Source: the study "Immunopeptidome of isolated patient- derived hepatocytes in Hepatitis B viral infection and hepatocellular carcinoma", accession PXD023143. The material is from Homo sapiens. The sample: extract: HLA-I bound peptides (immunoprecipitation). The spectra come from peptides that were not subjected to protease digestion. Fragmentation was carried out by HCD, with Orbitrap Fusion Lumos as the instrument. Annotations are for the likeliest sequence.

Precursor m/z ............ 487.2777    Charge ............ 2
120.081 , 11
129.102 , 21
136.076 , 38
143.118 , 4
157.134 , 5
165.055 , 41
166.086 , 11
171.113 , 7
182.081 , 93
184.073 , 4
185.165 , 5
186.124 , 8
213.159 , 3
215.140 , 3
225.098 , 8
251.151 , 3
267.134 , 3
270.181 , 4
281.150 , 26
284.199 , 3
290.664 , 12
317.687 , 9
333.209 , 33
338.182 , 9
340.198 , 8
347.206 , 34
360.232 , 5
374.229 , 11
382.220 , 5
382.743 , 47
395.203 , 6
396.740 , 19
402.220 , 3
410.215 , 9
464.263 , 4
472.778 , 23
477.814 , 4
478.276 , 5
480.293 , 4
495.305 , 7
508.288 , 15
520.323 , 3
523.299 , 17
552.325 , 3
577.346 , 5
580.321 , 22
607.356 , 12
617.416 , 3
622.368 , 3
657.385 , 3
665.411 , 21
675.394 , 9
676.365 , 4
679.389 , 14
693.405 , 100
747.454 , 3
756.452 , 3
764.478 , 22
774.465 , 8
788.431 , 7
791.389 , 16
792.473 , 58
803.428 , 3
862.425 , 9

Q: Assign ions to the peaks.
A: {"182.081": "y1 +Y", "281.150": "y2 +V", "788.431": "y7", "186.124": "b2 +GK", "410.215": "b4 +SH", "523.299": "b5 +I", "580.321": "b6 +G", "290.664": "b6++", "693.405": "b7 +L", "347.206": "b7++", "792.473": "b8 +V", "396.740": "b8++", "675.394": "b7-H2O", "774.465": "b8-H2O", "382.220": "a4", "495.305": "a5", "552.325": "a6", "665.411": "a7", "764.478": "a8", "478.276": "prec-H2O++", "143.118": "internal-IG-CO", "171.113": "internal-IG", "185.165": "internal-LV-CO", "213.159": "internal-LV", "225.098": "internal-SH", "251.151": "internal-HI", "270.181": "internal-GLV", "284.199": "internal-IGL", "338.182": "internal-SHI", "395.203": "internal-SHIG", "136.076": "imm(Y)"}

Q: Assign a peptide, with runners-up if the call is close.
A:
1. GKSHIGLVY: 99%

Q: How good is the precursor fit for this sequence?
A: That is an error of +1.6 ppm, since the calculated m/z is 487.2769.

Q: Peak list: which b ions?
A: b2, b4, b5, b6, b7 and b8.

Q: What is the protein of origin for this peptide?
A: MAP kinase-activating death domain protein (MADD, Q8WXG6), residues 1401 to 1409.